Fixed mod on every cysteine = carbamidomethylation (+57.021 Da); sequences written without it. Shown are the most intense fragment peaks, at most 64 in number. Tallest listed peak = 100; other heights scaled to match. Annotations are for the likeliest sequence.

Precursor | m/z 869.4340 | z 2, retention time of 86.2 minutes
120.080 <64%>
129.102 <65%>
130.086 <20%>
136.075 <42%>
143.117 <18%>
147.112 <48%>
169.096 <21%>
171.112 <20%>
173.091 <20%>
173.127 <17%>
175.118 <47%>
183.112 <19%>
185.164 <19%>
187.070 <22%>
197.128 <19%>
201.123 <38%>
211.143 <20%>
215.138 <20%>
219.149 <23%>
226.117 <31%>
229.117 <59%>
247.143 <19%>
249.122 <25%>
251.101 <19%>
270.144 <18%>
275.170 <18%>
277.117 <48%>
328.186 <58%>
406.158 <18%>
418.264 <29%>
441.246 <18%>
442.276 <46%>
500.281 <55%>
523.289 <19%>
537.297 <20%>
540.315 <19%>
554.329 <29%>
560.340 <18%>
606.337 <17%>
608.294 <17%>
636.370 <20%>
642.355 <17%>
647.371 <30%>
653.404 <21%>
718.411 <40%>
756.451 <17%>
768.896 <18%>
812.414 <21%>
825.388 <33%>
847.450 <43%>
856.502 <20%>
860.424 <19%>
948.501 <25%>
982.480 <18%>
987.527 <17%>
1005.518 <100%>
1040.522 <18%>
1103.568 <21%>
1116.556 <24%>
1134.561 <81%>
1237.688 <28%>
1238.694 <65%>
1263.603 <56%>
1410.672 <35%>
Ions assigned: 147.112 (y1+), 418.264 (y4+), 560.340 (y6+), 647.371 (y7+), 718.411 (y8+), 847.450 (y9+), 948.501 (y10+), 1005.518 (y11+), 1134.561 (y12+), 1263.603 (y13+), 1410.672 (y14+), 229.117 (b2+), 328.186 (b3+), 129.102 (y1-H2O+), 130.086 (y1-NH3+), 1116.556 (y12-H2O+), 201.123 (a2+), 860.424 (precursor-H2O++), 143.117 (int(AV-CO)), 171.112 (int(AV)), 173.091 (int(AT)), 187.070 (int(EG)), 219.149 (int(VF-CO)), 247.143 (int(VF)), 249.122 (int(FE-CO)), 277.117 (int(FE)), 406.158 (int(FEE)), 120.080 (imm. F)
Assignment: LDVFEEGTEASAATAVK
Assignment confidence: confident
Calculated mass: 1736.8469 Da
Precursor mass error: +3.8 ppm
Bond coverage: 12 of 16
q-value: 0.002

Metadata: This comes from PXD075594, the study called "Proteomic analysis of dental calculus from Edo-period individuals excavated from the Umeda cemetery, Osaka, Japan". Source organism: Homo sapiens. Sample details: material: dental calculus (archaeological). Proteolytic enzyme: trypsin. MS2 spectra: HCD, acquired on Q Exactive Plus.